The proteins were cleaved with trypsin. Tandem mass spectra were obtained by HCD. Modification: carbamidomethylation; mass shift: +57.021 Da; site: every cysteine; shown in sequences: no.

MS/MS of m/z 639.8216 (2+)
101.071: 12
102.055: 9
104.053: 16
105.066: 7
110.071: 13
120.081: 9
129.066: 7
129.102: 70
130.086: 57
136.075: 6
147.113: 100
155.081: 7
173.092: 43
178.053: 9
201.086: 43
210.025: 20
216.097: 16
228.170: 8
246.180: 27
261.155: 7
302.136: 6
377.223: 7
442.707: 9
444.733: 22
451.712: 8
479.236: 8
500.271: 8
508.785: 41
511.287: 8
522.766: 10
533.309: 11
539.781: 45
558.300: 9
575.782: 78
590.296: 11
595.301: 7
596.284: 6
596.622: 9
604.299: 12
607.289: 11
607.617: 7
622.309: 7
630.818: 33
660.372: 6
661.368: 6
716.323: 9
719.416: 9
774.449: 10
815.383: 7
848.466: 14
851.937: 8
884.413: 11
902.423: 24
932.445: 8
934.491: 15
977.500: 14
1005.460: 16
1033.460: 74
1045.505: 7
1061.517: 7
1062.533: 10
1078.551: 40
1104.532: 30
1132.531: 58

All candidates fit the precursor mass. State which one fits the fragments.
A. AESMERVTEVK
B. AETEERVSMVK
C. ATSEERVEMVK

AETEERVSMVK, labeled B. Compare the matched b and y ions: 8 for A, 17 for B and 9 for C.

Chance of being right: 99%
Interpreted peaks: Imm-E 102.055, Imm-M 104.053, y1-H2O 129.102, y1-NH3 130.086, y1 147.113, a2 173.092, b2 201.086, y2-H2O 228.170, y2 246.180, b3 302.136, y3 377.223, b8-H2O++ 442.707, b8++ 451.712, y9++ 539.781, y10-H2O++ 595.301, y10++ 604.299, precursor-H2O++ 630.818, b6 716.323, y6 719.416, b7 815.383, y7 848.466, b8-H2O 884.413, b8 902.423, y8 977.500, a9 1005.460, b9 1033.460, y9-NH3 1061.517, y9 1078.551, a10 1104.532, b10 1132.531